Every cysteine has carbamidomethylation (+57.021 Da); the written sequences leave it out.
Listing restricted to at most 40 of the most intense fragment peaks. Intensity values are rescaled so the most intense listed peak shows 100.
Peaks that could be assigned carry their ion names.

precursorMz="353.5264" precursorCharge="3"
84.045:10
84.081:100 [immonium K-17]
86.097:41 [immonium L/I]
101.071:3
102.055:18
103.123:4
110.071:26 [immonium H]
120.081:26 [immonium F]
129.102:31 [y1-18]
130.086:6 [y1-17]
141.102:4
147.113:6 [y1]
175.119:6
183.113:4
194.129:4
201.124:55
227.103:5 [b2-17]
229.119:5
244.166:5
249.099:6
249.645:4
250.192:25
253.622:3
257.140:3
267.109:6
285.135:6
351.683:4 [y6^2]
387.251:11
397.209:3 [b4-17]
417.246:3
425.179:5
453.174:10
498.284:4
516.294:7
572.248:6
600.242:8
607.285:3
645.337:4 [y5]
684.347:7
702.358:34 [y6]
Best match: KN[Deamidated]LGFHVN[Deamidated]K - high
Chemical formula: C48H75N13O14
Theoretical neutral mass: 1057.5556 Da
Cleavages seen: 3 of 8
Observed mass: 1057.557 Da

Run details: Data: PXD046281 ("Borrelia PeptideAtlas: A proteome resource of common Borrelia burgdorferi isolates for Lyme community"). The biological source of the sample is Borreliella burgdorferi. Sample details: run type: fraction series; strain: B31-5A4; extract: total proteome, high pH reversed-phase fractionation; fraction: fraction 9.